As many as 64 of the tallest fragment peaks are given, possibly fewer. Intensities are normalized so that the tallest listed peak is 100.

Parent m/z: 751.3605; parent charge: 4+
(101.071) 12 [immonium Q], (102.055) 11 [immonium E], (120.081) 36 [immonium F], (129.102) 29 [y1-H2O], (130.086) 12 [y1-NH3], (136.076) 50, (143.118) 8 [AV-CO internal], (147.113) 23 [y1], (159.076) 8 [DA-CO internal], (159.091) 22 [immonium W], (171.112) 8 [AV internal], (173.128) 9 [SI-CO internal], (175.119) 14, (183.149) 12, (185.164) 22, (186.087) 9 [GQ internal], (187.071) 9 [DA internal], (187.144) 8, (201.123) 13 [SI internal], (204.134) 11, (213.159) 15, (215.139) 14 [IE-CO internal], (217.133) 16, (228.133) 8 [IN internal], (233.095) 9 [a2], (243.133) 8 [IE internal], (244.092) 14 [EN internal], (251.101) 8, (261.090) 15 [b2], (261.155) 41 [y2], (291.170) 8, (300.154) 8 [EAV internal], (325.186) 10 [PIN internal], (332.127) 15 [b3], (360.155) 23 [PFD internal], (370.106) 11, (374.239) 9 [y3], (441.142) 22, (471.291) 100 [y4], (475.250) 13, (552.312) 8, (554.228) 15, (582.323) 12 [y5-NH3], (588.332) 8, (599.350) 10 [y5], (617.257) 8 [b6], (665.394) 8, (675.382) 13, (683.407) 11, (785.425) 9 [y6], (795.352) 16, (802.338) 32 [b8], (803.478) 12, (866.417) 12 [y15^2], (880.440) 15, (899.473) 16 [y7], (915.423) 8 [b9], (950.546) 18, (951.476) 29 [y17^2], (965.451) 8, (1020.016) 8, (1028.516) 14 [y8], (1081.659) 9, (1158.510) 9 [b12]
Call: MEAVDAGQIEGGLPFDGSSIENWQPINK
Probability: 99%
Other candidates: none close
Modified residues: none; Cleavages seen: 16 of 27; Precursor neutral mass: 3001.413 Da; Order not shown by the fragments: M1-E2, V4-A6, G7-Q8, E10-G11, P14-I20

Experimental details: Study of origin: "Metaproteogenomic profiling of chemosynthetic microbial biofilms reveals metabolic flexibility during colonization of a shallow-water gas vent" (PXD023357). Conditions of this sample: organism: microbial mat metagenome (Epsilon- and Gammaproteobacteria); material: filamentous microbial biofilm; setting: shallow-water marine gas vent, about 3 m depth; extract: total protein, Laemmli buffer and urea, in-gel trypsin digest; method: label-free nanoLC-MS/MS, C18, Q Exactive HF, data-dependent acquisition. Cleaved with trypsin.